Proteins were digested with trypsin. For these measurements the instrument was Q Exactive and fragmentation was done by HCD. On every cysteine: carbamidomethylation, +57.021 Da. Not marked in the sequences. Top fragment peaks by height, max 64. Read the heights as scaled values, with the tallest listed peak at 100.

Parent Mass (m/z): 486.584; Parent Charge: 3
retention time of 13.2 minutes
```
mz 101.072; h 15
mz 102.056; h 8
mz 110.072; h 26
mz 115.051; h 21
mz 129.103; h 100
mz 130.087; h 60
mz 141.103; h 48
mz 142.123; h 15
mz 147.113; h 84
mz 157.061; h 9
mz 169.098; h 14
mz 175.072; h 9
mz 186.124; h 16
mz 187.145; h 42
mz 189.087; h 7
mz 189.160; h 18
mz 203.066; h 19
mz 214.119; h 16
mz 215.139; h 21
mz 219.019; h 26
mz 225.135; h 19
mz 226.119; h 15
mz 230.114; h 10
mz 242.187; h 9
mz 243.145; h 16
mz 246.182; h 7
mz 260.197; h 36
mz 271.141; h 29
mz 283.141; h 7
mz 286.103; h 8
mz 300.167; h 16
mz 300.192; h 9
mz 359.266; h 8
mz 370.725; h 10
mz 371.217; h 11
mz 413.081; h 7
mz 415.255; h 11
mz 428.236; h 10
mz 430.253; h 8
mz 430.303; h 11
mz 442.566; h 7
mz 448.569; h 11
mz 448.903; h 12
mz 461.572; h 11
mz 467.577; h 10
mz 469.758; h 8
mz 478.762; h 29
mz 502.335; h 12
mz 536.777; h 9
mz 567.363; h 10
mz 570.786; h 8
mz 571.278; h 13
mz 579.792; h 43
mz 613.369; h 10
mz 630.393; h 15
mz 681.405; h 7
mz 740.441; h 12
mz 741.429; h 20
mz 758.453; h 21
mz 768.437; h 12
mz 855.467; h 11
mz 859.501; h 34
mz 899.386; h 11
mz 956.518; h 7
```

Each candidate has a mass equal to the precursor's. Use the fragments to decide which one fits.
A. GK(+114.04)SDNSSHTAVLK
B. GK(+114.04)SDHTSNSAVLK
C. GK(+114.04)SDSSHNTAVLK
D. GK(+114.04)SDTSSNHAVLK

Best fit: D
Matching the b and y ions to the spectrum gives 8 for A, 8 for B, 8 for C and 13 for D.

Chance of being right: 0.99
Annotated peaks: 147.113 -> y1 +K, 260.197 -> y2 +L, 359.266 -> y3 +V, 430.303 -> y4 +A, 567.363 -> y5 +H, 681.405 -> y6 +N, 768.437 -> y7 +S, 855.467 -> y8 +S, 428.236 -> y8++, 956.518 -> y9 +T, 478.762 -> y9++, 579.792 -> y11++ +SD, 467.577 -> y12+++ +K(+114.04), 300.167 -> b2 +GK(+114.04), 129.103 -> y1-H2O, 130.087 -> y1-NH3, 242.187 -> y2-H2O, 469.758 -> y9-H2O++, 570.786 -> y11-H2O++, 571.278 -> y11-NH3++, 283.141 -> b2-NH3, 110.072 -> immonium H